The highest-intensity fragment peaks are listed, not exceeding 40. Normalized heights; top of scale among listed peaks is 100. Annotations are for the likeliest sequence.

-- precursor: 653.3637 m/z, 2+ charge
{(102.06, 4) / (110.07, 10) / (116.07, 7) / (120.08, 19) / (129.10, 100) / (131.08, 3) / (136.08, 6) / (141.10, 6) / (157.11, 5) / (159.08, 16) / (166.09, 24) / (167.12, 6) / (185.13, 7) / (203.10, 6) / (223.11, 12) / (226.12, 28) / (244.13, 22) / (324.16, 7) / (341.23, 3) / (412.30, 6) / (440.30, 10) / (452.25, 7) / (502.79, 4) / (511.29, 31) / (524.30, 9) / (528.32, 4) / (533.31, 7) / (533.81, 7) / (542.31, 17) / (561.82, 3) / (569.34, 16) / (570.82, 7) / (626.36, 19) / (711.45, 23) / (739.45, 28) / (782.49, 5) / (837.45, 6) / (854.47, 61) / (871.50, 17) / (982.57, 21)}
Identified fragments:
166.09 y_1
223.11 y_2
324.16 y_3
452.25 y_4
341.23 b_3
440.30 b_4
569.34 b_5
626.36 b_6
739.45 b_7
854.47 b_8
982.57 b_9
542.31 b_10²⁺
570.82 b_11²⁺
837.45 b_8-NH3
533.31 b_10-H2O²⁺
561.82 b_11-H2O²⁺
412.30 a_4
711.45 a_7
131.08 int(TG-CO)
159.08 int(TG)
185.13 int(AL)
244.13 int(DK)
102.06 Imm-E
120.08 Imm-F
533.81 b_10-H2O²⁺ M+1
Best match: RALVEGIDKTGF - confident, 99%
Mods: none
Formula: C58H96N16O18
Share of listed intensity explained: 59%
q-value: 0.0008
Precursor neutral mass: 1304.713 Da
Order not fixed by the main ion series: R1-L3

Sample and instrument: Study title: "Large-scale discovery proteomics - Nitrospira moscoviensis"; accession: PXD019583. organism=Nitrospira moscoviensis. Experimental condition: strain: M-1; genome: NZ_CP011801.1; material: cells; medium: NOB mineral salts medium with nitrite; setting: membrane bioreactor, steady state; extract: membrane protein fraction (DDM solubilised). Proteins were subjected to digestion with chymotrypsin. Data were collected on Q Exactive.